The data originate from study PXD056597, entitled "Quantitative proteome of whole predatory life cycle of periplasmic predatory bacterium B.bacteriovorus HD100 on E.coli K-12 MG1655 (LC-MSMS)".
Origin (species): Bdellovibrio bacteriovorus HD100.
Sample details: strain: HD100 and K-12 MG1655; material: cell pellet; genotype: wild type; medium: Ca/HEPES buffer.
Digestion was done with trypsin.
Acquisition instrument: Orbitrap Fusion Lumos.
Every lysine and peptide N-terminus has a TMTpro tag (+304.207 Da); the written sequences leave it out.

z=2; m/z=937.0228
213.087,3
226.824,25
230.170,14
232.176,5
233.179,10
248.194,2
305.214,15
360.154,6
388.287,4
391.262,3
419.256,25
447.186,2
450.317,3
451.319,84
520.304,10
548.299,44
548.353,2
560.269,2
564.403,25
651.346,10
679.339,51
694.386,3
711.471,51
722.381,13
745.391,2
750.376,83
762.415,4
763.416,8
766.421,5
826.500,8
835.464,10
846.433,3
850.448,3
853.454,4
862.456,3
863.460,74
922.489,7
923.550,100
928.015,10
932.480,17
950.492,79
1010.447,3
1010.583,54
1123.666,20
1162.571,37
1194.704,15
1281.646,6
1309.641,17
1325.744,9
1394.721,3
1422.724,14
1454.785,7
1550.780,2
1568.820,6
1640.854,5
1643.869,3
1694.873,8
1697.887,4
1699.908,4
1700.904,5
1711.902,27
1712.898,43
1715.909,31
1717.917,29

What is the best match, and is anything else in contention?
#1 NEMALSPDFIK	secure, 99%

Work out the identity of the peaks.
int. PD at 213.09 | intact tag at 305.21 | int. PDF at 360.15 | a1 at 391.26 | b1 at 419.26 | int. SPDF at 447.19 | y1 at 451.32 | a2 at 520.30 | b2 at 548.30 | y2 at 564.40 | a3 at 651.35 | b3 at 679.34 | y3 at 711.47 | a4 at 722.38 | b4 at 750.38 | y4 at 826.50 | a5 at 835.46 | b5-NH3 at 846.43 | b5 at 863.46 | y5 at 923.55 | parent-H2O^2 at 928.02 | b6-H2O at 932.48 | b6 at 950.49 | y6 at 1010.58 | y7 at 1123.67 | b8 at 1162.57 | y8 at 1194.70 | a9 at 1281.65 | b9 at 1309.64 | y9 at 1325.74 | a10 at 1394.72 | b10 at 1422.72 | y10 at 1454.79